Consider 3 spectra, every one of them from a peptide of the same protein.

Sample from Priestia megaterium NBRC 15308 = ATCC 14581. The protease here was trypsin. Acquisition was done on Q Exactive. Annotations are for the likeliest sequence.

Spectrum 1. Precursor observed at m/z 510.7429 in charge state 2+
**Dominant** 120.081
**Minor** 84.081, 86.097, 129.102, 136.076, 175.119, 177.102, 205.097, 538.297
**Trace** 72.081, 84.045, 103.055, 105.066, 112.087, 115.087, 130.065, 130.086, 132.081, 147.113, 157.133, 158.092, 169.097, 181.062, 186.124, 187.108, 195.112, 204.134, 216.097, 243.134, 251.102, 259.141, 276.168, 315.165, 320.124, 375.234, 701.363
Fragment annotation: y_1 175.119, y_2 276.168, y_3 375.234, y_4 538.297, y_5 701.363, b_2 205.097, b_3 320.124, y_1-NH3 158.092, y_2-NH3 259.141, a_2 177.102, imm(V) 72.081, imm(R-NH3) 112.087, imm(F) 120.081, imm(Y) 136.076
Potential peptides: {"FGDYYVTR": "firm, 99%"}

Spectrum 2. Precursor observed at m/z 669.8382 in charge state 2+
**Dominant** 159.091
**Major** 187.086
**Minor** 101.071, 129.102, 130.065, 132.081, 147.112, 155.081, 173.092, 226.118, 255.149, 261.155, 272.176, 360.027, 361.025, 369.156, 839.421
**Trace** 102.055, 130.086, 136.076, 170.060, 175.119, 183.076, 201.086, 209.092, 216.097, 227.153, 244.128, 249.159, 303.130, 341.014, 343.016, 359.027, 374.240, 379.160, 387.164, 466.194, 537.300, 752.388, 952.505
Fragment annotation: y_1 147.112, y_2 261.155, y_3 374.240, y_4 537.300, y_6 752.388, y_7 839.421, y_8 952.505, b_2 201.086, b_3 387.164, y_1-H2O 129.102, y_1-NH3 130.086, y_2-NH3 244.128, b_2-H2O 183.076, b_3-H2O 369.156, a_1 102.055, a_2 173.092, SQ internal 216.097, SSQ internal 303.130, SQY internal 379.160, SSQY internal 466.194, imm(Q) 101.071, imm(Y) 136.076, imm(W) 159.091
Potential peptides: {"EAWISSQYINK": "firm, 99%"}

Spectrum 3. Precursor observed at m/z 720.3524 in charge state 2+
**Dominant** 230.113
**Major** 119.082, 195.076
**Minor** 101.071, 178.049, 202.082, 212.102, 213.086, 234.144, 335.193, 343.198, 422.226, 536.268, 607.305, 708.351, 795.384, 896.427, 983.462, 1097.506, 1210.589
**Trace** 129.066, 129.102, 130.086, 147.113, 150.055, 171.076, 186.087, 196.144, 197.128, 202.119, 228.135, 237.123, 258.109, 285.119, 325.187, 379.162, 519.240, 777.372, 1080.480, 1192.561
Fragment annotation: y_1 147.113, y_2 234.144, y_3 335.193, y_4 422.226, y_5 536.268, y_6 607.305, y_7 708.351, y_8 795.384, y_9 896.427, y_10 983.462, y_11 1097.506, y_12 1210.589, b_2 230.113, b_3 343.198, y_1-H2O 129.102, y_1-NH3 130.086, y_5-NH3 519.240, y_8-H2O 777.372, y_11-NH3 1080.480, b_2-H2O 212.102, b_2-NH3 213.086, b_3-H2O 325.187, a_2 202.119, AN internal 186.087, NS internal 202.082, IN internal 228.135, imm(Q) 101.071
Potential peptides: {"TQINSTSTANSTSK": "firm, 99%"}

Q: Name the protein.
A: N-acetylmuramoyl-L-alanine amidase family protein (BG04_5564, A0A0B6ATP9).

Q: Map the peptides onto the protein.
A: EAWISSQYINK (80-90), TQINSTSTANSTSK (91-104), FGDYYVTR (451-458).

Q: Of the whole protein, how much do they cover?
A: Together they cover 33 out of 476 residues (7%).